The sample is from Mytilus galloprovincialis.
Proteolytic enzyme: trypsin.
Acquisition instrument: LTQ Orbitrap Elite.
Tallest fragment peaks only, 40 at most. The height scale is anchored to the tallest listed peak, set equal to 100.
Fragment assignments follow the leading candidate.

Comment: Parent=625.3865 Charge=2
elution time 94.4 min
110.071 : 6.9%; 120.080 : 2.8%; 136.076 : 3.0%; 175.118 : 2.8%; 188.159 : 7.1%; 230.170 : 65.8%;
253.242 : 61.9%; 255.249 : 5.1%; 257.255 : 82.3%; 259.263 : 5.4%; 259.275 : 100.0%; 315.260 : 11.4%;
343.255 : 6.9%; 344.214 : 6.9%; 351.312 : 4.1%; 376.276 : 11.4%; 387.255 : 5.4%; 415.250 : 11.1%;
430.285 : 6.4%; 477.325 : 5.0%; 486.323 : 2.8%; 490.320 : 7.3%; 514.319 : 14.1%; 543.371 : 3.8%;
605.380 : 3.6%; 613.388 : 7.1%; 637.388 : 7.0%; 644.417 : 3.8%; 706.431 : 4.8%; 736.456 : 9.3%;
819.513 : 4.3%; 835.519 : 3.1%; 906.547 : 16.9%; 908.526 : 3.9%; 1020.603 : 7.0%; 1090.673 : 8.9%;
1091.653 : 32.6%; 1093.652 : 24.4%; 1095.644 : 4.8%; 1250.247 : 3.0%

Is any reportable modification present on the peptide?
Modified: yes (a TMT 6/10/11-plex tag on the N-terminus and a TMT 6/10/11-plex tag on K7).

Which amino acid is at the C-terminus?
Lysine, symbol K.

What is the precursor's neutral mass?
That works out to 1248.758 Da: (m/z − 1.00728) × 2.

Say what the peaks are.
230.17: intact tag, 514.32: b3, 376.28: y1, 415.25: b2, 736.46: y4, 490.32: y2, 613.39: b4, 637.39: y3, 344.21: b1, 387.26: a2, 835.52: y5, 486.32: a3, 120.08: immonium F

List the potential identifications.
(tmt)-NAVVFNK(tmt) (very strong, 99%)

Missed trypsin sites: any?
Missed cleavages: none.

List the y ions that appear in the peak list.
y1, y2, y3, y4 and y5.

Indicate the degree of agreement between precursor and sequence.
The error is -0.9 ppm relative to the theoretical m/z of 625.3871.